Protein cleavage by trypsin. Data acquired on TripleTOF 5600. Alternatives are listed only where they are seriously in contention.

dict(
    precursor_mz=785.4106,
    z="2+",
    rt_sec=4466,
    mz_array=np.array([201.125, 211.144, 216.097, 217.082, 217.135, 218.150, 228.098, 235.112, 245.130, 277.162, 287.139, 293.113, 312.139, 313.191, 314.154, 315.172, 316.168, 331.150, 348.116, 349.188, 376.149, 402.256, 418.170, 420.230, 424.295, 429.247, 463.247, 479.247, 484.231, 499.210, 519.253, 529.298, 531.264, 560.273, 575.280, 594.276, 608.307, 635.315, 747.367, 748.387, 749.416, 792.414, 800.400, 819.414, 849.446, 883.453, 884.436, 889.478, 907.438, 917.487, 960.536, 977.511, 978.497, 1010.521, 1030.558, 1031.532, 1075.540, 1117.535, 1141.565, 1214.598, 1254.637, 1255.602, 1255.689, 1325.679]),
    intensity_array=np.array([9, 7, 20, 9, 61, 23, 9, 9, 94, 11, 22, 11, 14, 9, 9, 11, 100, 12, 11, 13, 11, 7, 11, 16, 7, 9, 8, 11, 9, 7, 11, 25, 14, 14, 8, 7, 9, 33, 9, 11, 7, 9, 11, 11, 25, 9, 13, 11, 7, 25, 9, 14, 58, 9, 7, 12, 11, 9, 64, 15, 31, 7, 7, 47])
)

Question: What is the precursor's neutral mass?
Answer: 1568.807 Da [(m/z − 1.00728) × 2].

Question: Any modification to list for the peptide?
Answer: No, nothing to report.

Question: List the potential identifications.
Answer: LMALYETISQAMKA
Match probability: 90%

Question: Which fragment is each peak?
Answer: b3 316.17, b2 245.13, y10 1141.57, a2 217.14, y9 978.50, y12 1325.68, y6 635.32, y11 1254.64, y8 849.45, b8-H2O 917.49, y2 218.15, int SQ 216.10, y4 420.23, y5-NH3 531.26, y3 349.19, int YE 293.11, y2-NH3 201.13, b4 429.25

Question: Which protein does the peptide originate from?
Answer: Apolipoprotein A-I-2 (O57524), residues 249 to 262.

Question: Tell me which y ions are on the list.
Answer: y2, y3, y4, y6, y8, y9, y10, y11 and y12.